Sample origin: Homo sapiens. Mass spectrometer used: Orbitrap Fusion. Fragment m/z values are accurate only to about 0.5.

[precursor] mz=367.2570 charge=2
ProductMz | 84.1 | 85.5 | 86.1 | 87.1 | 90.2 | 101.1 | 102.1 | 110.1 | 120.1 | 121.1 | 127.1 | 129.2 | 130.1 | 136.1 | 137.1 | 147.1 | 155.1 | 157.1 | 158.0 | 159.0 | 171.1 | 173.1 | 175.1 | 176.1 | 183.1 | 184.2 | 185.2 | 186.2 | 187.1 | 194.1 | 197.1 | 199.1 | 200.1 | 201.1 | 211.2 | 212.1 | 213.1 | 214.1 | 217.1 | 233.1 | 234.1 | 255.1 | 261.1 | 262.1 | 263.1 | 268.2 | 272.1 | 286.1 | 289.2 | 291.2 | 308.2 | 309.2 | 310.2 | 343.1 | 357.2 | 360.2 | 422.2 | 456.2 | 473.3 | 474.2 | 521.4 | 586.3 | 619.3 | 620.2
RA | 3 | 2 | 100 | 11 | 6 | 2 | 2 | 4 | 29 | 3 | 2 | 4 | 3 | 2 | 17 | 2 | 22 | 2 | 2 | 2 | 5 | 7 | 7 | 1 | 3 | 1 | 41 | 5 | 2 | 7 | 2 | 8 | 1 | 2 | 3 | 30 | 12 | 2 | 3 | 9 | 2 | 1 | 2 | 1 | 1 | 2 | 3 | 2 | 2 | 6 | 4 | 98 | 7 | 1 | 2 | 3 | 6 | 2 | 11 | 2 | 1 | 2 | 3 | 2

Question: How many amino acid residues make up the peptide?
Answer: Length: 7 residues.

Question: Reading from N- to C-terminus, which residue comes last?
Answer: Lysine, symbol K.

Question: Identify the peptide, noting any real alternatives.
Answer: IVVIPGK[Label:13C(6)15N(2)]
Estimated confidence: secure

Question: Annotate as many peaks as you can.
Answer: 309.2: y3, 185.2: a2, 212.1: y2, 155.1: y1, 137.1: y1-H2O, 213.1: b2, 194.1: y2-H2O, 291.2: y3-H2O, 422.2: y4

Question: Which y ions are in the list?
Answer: y1, y2, y3 and y4.